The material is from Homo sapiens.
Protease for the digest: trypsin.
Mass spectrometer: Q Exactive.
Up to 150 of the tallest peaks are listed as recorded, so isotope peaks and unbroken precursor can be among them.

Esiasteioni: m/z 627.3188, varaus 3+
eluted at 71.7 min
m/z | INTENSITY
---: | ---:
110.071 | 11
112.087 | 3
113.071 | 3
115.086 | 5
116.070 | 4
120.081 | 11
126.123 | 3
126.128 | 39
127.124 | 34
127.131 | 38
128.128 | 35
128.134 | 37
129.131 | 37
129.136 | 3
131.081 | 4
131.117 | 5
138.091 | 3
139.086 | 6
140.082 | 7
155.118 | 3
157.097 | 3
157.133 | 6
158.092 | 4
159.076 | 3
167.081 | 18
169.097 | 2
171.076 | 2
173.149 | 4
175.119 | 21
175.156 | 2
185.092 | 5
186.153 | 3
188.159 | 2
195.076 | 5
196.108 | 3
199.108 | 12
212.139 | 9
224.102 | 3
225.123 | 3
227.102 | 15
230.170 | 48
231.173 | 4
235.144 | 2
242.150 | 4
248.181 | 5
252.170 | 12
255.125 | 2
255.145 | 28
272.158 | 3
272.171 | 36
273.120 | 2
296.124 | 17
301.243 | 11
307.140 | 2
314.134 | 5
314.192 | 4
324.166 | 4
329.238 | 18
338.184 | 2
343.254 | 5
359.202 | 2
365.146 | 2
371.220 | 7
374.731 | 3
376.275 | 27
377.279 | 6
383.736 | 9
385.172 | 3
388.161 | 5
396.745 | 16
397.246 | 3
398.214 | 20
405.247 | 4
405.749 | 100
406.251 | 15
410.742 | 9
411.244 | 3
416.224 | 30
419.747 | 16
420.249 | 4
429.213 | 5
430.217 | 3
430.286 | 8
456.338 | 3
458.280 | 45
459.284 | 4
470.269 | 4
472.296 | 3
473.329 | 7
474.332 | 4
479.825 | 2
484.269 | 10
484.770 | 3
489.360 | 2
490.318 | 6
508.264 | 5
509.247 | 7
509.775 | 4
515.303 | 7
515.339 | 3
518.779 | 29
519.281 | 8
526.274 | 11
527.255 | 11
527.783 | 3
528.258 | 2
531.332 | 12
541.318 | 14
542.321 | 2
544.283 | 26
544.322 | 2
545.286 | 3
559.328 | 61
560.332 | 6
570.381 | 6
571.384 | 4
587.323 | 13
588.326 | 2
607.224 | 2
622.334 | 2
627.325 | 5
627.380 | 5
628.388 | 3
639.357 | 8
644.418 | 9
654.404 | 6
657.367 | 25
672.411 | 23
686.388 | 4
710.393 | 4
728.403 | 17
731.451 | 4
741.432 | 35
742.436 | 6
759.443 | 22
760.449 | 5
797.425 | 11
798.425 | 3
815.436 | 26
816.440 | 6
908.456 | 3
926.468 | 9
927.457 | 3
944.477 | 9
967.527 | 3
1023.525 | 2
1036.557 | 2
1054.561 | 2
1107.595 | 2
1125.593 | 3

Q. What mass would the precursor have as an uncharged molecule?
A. The neutral mass is 1878.935 Da, from (m/z − 1.00728) × 3.

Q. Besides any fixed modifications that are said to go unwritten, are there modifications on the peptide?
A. Yes. Present: a TMT 6/10/11-plex tag on the N-terminus and phosphorylation on S5.

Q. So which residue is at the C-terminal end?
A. Arginine (R).

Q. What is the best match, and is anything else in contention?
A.
#1 [TMT6plex]-VETLS[Phospho]PESALQGSPR [99%]

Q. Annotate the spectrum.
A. {"112.087": "Imm-R-NH3", "126.123": "reporter ion", "126.128": "reporter ion", "127.124": "reporter ion", "127.131": "reporter ion", "128.128": "reporter ion", "128.134": "reporter ion", "129.131": "reporter ion", "129.136": "reporter ion", "131.081": "SA-CO internal", "157.097": "SP-CO internal", "158.092": "y(1)-NH3", "159.076": "SA internal", "167.081": "SP-H2O internal", "175.119": "y(1)", "185.092": "SP internal", "199.108": "PE-CO internal", "227.102": "PE internal", "230.170": "whole tag", "231.173": "whole tag M+1", "242.150": "LQ internal", "255.145": "y(2)-NH3", "272.158": "SAL internal", "272.171": "y(2)", "273.120": "QGS internal", "296.124": "PES-H2O internal", "301.243": "a(1)", "314.134": "PES internal", "329.238": "b(1)", "359.202": "y(3)", "385.172": "PESA internal", "398.214": "y(4)-H2O", "416.224": "y(4)", "430.286": "a(2)", "458.280": "b(2)", "459.284": "b(2) M+1", "526.274": "y(5)-H2O", "527.255": "y(5)-NH3", "528.258": "y(5)-NH3 M+1", "531.332": "a(3)", "541.318": "b(3)-H2O", "542.321": "b(3)-H2O M+1", "544.283": "y(5)", "545.286": "y(5) M+1", "559.328": "b(3)", "560.332": "b(3) M+1", "639.357": "y(6)-H2O", "644.418": "a(4)", "654.404": "b(4)-H2O", "657.367": "y(6)", "672.411": "b(4)", "710.393": "y(7)-H2O", "728.403": "y(7)", "741.432": "b(5)-H3PO4", "742.436": "b(5)-H3PO4 M+1", "797.425": "y(8)-H2O", "798.425": "y(8)-H2O M+1", "815.436": "y(8)", "816.440": "y(8) M+1", "926.468": "y(9)-H2O", "927.457": "y(9)-NH3", "944.477": "y(9)", "967.527": "b(7)-H3PO4", "1023.525": "y(10)-H2O", "1054.561": "b(8)-H3PO4", "1125.593": "b(9)-H3PO4"}

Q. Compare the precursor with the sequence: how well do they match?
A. Expected m/z 627.3170; deviation +2.9 ppm.